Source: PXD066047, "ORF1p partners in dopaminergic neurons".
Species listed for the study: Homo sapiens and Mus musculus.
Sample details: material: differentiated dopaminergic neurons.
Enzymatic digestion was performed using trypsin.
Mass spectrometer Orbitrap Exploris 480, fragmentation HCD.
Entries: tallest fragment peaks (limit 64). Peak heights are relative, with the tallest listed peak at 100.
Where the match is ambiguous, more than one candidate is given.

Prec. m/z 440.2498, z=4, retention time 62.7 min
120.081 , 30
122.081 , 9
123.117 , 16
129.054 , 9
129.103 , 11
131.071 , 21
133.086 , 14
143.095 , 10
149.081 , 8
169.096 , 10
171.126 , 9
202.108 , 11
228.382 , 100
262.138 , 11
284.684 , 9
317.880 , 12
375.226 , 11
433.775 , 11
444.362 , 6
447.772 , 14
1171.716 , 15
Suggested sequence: KGLKEGIPALDNFLDK (confidence 60%); alternatively something else (confidence 40%)
Precursor neutral mass: 1756.970 Da
Ion assignments: 120.081 is imm(F), 129.103 is y_1-H2O, 169.096 is b_2-NH3, 262.138 is y_2, 375.226 is y_3, 447.772 is b_9++